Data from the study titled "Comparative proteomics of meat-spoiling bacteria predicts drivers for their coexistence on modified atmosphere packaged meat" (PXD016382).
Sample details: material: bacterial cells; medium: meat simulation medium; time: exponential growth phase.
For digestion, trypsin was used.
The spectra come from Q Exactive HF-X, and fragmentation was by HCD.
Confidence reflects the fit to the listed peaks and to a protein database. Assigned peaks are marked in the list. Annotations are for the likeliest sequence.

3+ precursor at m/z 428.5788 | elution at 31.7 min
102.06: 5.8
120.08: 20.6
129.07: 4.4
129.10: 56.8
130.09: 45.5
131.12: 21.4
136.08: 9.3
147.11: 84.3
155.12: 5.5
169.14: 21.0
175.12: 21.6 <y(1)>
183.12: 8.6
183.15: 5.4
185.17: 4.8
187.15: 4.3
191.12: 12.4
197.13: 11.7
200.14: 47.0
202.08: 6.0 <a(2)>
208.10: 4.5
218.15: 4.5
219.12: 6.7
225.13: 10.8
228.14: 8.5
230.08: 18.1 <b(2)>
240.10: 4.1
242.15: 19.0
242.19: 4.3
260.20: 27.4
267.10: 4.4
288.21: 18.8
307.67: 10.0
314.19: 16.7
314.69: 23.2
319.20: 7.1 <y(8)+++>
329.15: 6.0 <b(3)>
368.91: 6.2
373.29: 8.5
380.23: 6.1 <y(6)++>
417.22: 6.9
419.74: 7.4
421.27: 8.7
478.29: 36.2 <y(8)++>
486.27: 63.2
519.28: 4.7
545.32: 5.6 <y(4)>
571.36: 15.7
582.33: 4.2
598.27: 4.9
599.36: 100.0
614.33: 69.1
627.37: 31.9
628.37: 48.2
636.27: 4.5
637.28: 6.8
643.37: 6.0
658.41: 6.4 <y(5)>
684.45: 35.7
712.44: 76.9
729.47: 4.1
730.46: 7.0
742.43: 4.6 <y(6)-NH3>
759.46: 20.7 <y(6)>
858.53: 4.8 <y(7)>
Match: NDVPVTLQNKR
How sure: 0.90
Also possible: none
Theoretical neutral mass: 1282.6993 Da | Precursor mass error: +11.8 ppm | Explained intensity: 12% | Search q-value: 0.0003 | Measured neutral mass: 1282.715 Da | Residues whose order the peaks leave open: N1-D2, Q8-K10